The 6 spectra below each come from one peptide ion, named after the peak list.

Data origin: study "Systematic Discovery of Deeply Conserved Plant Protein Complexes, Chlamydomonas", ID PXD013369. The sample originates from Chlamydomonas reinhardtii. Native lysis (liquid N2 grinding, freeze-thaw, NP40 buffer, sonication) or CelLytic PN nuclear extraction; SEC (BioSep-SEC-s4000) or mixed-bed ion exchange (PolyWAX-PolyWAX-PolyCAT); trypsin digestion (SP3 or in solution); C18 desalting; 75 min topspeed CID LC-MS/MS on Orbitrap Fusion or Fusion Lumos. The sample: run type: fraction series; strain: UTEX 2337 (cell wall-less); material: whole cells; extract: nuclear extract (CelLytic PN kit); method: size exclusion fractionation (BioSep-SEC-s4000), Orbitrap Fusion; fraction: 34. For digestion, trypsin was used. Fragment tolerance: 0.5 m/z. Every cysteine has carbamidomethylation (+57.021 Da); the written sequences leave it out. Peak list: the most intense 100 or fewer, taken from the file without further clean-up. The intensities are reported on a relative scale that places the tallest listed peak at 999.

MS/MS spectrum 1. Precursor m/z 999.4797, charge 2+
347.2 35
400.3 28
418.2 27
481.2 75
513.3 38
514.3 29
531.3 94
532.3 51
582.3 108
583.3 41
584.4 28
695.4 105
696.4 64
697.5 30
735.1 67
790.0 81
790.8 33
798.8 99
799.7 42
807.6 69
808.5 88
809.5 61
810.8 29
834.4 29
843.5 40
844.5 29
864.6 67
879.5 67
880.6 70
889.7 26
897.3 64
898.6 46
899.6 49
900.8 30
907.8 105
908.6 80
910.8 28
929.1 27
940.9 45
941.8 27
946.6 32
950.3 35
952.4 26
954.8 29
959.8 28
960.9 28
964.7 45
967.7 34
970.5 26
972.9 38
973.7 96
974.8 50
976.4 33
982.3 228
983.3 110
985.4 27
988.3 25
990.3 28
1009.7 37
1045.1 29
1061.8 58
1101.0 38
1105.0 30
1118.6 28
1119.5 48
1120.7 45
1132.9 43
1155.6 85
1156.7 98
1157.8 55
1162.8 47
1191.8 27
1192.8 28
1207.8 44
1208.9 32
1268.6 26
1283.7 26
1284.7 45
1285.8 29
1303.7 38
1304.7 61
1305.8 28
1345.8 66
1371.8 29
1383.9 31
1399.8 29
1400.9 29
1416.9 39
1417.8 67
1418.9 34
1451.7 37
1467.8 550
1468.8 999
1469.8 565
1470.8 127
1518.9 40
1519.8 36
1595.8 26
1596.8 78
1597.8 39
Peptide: ALSMQPSQFEALLTSCSK [very high]
Formula: C85H140N22O29S2
Protein: Pherophorin domain-containing protein (CHLRE_11g468800v5, A0A2K3D874)
Precursor neutral mass: 1996.945 Da
Fragment matches:
mz,ion
481.2,y4+
513.3,b5-H2O+
531.3,b5+
582.3,y5+
583.3,y5+ isotope
695.4,y6+
798.8,y14++
808.5,y7+
843.5,b8+
879.5,y8+
907.8,y16++
1119.5,b10+
1155.6,y10+
1283.7,y11+
1303.7,b12+
1399.8,b13-NH3+
1400.9,b13-NH3+ isotope
1416.9,b13+
1467.8,y13+
1595.8,y14+

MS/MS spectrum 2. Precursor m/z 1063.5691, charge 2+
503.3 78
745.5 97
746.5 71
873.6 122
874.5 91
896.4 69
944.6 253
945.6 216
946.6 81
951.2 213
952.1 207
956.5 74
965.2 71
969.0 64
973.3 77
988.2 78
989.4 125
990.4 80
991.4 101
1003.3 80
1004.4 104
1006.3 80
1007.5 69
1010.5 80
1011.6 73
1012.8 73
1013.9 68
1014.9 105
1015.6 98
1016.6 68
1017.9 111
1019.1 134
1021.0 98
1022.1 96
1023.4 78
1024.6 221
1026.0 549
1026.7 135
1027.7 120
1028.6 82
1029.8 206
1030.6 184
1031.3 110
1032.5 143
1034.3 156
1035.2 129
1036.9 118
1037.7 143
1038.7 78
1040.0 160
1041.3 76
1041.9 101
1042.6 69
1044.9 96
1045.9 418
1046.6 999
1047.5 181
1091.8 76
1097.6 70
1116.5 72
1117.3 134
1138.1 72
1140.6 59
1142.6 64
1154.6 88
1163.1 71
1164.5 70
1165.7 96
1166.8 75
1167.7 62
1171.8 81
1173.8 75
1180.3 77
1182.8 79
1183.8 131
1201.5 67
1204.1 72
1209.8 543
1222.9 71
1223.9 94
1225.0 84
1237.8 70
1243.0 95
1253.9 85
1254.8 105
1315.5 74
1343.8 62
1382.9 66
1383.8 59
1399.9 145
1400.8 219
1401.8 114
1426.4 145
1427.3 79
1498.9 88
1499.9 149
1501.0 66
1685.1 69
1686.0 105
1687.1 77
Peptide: VVTAAWVNDLLAQELDQLK [high]
Formula: C96H156N24O30
Protein: Malate synthase (MS1, Q6X898)
Precursor neutral mass: 2125.124 Da
Fragment matches:
mz,ion
503.3,y4+
745.5,y6+
873.6,y7+
944.6,y8+
956.5,b9+
1164.5,b11-H2O+
1165.7,b11-NH3+
1166.8,b11-NH3+ isotope
1182.8,b11+
1253.9,b12+
1399.9,y12+
1498.9,y13+
1685.1,y14+

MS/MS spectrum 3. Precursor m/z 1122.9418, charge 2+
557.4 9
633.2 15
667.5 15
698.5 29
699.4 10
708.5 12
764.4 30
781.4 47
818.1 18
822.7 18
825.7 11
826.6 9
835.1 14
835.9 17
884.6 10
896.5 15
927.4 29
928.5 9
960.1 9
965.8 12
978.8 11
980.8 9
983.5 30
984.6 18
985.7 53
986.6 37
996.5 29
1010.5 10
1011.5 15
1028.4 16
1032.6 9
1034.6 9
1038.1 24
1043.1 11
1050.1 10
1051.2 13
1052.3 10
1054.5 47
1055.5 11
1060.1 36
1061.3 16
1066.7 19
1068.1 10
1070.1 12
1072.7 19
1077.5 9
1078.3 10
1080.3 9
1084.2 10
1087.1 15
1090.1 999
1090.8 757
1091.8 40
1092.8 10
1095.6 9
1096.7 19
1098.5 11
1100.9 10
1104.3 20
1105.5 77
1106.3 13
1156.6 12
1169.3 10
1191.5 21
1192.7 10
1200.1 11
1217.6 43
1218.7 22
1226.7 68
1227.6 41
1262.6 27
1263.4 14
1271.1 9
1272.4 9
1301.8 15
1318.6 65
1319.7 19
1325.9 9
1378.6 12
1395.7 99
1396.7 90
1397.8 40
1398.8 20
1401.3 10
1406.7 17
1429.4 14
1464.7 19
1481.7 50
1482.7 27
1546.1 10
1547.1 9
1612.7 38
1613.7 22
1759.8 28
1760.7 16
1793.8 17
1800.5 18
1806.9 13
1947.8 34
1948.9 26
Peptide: CHGMFMYTYASDNGGTYNR [high]
Formula: C95H133N27O31S3
Precursor neutral mass: 2243.869 Da
Fragment matches:
mz,ion
781.4,y7+
927.4,b7+
928.5,b7+ isotope
983.5,y9+
984.6,y9+ isotope
1054.5,y10+
1055.5,y10+ isotope
1191.5,b9+
1192.7,b9+ isotope
1217.6,y11+
1218.7,y11+ isotope
1262.6,b10+
1263.4,b10+ isotope
1318.6,y12+
1319.7,y12+ isotope
1481.7,y13+
1482.7,y13+ isotope
1612.7,y14+
1613.7,y14+ isotope
1759.8,y15+
1760.7,y15+ isotope
1947.8,y17+
1948.9,y17+ isotope

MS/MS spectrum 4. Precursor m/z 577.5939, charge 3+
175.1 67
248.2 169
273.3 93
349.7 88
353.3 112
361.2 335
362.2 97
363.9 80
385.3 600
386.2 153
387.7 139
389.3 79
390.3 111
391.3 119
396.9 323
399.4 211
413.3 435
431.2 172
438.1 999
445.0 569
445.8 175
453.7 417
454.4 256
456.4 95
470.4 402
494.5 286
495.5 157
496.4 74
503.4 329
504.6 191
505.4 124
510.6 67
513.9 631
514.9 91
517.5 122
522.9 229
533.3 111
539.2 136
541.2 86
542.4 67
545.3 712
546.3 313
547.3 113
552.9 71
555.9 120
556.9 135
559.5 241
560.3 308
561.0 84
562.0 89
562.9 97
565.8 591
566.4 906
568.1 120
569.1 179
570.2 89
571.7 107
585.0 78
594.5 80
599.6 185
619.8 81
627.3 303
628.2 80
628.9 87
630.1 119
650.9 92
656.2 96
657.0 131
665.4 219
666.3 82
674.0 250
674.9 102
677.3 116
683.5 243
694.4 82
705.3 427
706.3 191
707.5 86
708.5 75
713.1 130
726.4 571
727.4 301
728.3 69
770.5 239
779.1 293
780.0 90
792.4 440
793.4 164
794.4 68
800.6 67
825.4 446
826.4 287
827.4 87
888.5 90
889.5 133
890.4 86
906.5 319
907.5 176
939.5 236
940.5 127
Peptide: MGEHTAVVNSCCPLR [very high]
Formula: C69H115N23O23S3
Protein: Uncharacterized protein (CHLRE_06g255400v5, A0A2K3DMA3)
Precursor neutral mass: 1729.760 Da
Fragment matches:
mz,ion
175.1,y1+
363.9,b7++
385.3,y3+
386.2,y3+ isotope
396.9,y6++
413.3,b8++
453.7,y7++
470.4,b9++
503.4,y8++
513.9,b10++
545.3,y4+
546.3,y4+ isotope
552.9,y9++
585.0,b11-H2O++
627.3,b6+
628.2,b6+ isotope
674.0,b12++
705.3,y5+
706.3,y5+ isotope
726.4,b7+
727.4,b7+ isotope
779.1,b14++
792.4,y6+
793.4,y6+ isotope
800.6,y14++
825.4,b8+
826.4,b8+ isotope
906.5,y7+
907.5,y7+ isotope
939.5,b9+
940.5,b9+ isotope

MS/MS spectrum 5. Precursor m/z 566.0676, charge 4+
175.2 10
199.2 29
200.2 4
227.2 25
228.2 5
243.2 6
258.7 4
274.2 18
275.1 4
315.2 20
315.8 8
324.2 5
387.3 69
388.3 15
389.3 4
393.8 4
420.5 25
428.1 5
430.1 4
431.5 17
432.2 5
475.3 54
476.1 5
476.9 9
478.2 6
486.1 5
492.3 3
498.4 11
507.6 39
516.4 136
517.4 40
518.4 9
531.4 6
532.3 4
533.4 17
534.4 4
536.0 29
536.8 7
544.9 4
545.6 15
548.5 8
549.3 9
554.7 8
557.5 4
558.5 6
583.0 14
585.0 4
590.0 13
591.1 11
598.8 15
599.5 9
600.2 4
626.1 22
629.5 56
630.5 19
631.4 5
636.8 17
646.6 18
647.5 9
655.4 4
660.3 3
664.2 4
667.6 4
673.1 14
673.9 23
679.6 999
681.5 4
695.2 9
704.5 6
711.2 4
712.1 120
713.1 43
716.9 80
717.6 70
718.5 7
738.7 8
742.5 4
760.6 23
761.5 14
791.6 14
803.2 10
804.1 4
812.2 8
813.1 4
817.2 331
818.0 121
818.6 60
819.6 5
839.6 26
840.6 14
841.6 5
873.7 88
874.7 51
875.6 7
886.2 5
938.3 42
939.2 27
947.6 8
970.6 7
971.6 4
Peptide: LLGAHFFSPAHIMPLLEIVR [very high]
Formula: C108H169N27O24S
Protein: Uncharacterized protein (CHLRE_16g695050v5, A0A2K3CS97)
Precursor neutral mass: 2260.241 Da
Fragment matches:
mz,ion
199.2,a2+
227.2,b2+
387.3,y3+
388.3,y3+ isotope
420.5,y7++
516.4,y4+
517.4,y4+ isotope
629.5,y5+
630.5,y5+ isotope
712.1,b13++
760.6,b14++
817.2,b15++
839.6,y7+
840.6,y7+ isotope
873.7,b16++
938.3,b17++

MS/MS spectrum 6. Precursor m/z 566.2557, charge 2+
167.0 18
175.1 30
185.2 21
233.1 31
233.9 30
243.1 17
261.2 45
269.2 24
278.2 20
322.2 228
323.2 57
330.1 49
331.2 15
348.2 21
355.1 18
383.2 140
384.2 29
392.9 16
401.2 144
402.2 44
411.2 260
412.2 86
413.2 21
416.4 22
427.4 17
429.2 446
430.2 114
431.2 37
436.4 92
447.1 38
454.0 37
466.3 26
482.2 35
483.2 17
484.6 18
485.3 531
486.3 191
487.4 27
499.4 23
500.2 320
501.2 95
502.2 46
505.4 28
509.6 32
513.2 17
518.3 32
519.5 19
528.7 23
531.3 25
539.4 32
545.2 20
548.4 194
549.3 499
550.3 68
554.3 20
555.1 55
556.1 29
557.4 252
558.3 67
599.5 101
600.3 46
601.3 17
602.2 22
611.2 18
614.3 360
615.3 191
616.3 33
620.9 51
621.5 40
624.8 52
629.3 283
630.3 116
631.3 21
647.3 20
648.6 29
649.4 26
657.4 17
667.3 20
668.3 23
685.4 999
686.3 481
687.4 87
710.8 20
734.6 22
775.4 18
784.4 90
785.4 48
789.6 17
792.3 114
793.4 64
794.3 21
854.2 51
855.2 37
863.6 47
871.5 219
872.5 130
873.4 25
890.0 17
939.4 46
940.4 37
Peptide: EMSVAEYFR [very high]
Formula: C50H74N12O16S
Precursor neutral mass: 1130.497 Da
Fragment matches:
mz,ion
175.1,y1+
233.1,a2+
261.2,b2+
322.2,y2+
330.1,b3-H2O+
348.2,b3+
429.2,b4-H2O+
430.2,b4-H2O+ isotope
436.4,y7++
447.1,b4+
485.3,y3+
486.3,y3+ isotope
500.2,b5-H2O+
501.2,b5-H2O+ isotope
518.3,b5+
557.4,prec-H2O++
614.3,y4+
615.3,y4+ isotope
629.3,b6-H2O+
630.3,b6-H2O+ isotope
647.3,b6+
668.3,y5-NH3+
685.4,y5+
686.3,y5+ isotope
784.4,y6+
785.4,y6+ isotope
792.3,b7-H2O+
793.4,b7-H2O+ isotope
871.5,y7+
872.5,y7+ isotope
939.4,b8-H2O+